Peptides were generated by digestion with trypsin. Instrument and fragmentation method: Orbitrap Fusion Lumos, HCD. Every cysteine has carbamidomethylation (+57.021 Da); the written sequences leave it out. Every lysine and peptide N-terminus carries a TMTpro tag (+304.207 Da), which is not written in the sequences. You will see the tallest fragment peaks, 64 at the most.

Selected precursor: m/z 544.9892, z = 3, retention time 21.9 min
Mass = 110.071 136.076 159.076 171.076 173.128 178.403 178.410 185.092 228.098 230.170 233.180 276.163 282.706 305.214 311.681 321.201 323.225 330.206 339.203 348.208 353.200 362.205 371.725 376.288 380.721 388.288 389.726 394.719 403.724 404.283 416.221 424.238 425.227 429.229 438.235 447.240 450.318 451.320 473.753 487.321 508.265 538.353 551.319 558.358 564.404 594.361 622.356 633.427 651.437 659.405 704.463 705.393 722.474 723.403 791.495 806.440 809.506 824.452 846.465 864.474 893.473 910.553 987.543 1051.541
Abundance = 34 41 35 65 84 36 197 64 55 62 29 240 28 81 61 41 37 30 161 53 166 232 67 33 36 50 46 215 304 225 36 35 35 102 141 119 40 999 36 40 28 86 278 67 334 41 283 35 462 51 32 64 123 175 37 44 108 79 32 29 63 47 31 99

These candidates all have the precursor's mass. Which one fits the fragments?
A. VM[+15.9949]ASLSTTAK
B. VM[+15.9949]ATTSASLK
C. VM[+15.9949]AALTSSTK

Option B. Matched b and y ions by option: 4 for A, 12 for B and 4 for C.

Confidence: 99%
Peaks accounted for:
- internal-SA, 159.076
- y2^2+, 282.706
- whole tag, 305.214
- a1, 376.288
- b1, 404.283
- y1, 451.320
- b2-CH4SO, 487.321
- b2, 551.319
- b3-CH4SO, 558.358
- y2, 564.404
- a3, 594.361
- b3, 622.356
- y3-H2O, 633.427
- y3, 651.437
- b4-CH4SO, 659.405
- y4-H2O, 704.463
- b4-H2O, 705.393
- y4, 722.474
- b4, 723.403
- y5-H2O, 791.495
- b5-H2O, 806.440
- y5, 809.506
- b5, 824.452
- b6-H2O, 893.473
- y6, 910.553
- b8-H2O, 1051.541